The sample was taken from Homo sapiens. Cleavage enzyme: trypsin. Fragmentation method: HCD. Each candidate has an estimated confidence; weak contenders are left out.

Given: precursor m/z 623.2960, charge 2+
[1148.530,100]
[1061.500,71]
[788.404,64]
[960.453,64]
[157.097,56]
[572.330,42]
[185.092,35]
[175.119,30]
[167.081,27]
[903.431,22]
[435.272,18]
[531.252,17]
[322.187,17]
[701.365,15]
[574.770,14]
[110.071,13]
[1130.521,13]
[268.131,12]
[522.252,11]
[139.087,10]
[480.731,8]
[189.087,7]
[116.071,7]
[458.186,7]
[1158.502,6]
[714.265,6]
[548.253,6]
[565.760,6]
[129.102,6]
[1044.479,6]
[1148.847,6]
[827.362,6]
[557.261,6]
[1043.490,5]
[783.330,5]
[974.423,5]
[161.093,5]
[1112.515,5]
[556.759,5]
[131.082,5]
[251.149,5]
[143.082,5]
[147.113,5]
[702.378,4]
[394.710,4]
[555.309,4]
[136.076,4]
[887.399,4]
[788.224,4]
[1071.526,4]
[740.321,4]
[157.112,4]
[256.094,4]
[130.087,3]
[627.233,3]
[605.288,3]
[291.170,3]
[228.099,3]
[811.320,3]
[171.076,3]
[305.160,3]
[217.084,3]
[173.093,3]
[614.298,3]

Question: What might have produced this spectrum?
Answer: PSTGDSEHLFR
Confidence in the match: 99%
Next best: none in contention

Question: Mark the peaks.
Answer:
ion	m/z
Imm-H	110.071
a2	157.097
int ST-28	161.093
b2-18	167.081
int ST-18	171.076
y1	175.119
b2	185.092
int ST	189.087
int SE	217.084
int HL	251.149
b3-18	268.131
y2-17	305.160
y2	322.187
y3	435.272
b5	458.186
y8(2+)	480.731
y9-18(2+)	522.252
y9(2+)	531.252
y4-17	555.309
y10-18(2+)	565.760
y4	572.330
y10(2+)	574.770
y5	701.365
a8	783.330
y6	788.404
b8	811.320
y7	903.431
y8	960.453
y9-18	1043.490
y9-17	1044.479
y9	1061.500
y10-18	1130.521
y10	1148.530

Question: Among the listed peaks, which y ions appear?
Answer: y1, y2, y3, y4, y5, y6, y7, y8, y9 and y10.

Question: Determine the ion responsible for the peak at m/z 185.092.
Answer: m/z 185.092 is identified as b2, representing the first 2 residues (PS), charge 1+.